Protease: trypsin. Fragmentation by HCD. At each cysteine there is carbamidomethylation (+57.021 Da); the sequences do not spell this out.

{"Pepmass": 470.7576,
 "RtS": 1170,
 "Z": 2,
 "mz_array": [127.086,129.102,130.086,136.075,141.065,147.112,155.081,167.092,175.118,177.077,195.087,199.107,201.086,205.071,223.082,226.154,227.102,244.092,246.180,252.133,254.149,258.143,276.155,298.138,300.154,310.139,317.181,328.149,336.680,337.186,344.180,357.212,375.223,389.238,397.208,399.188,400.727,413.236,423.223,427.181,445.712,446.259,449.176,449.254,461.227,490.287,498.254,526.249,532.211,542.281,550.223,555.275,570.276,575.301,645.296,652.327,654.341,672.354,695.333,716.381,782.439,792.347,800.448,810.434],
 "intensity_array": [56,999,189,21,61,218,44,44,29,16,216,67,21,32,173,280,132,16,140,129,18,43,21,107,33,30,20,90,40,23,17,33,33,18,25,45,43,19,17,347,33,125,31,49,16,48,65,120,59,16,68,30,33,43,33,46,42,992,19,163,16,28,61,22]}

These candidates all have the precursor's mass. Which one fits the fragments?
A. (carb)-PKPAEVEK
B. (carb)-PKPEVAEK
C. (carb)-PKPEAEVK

Which one? C, (carb)-PKPEAEVK. Ion matches (b and y): 9 for A, 9 for B and 11 for C.

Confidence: high
Fragment assignments: 129.102 (y1-18), 672.354 (y6), 427.181 (internal PEAE), 147.112 (y1), 130.086 (y1-17), 246.180 (y2), 252.133 (b2-17), 446.259 (y4), 526.249 (internal PEAEV), 298.138 (internal PEA), 141.065 (b1), 800.448 (y7), 400.727 (y7(2+)), 575.301 (y5), 654.341 (y6-18), 336.680 (y6(2+)), 300.154 (internal AEV), 375.223 (y3), 357.212 (y3-18), 695.333 (b6), 782.439 (y7-18)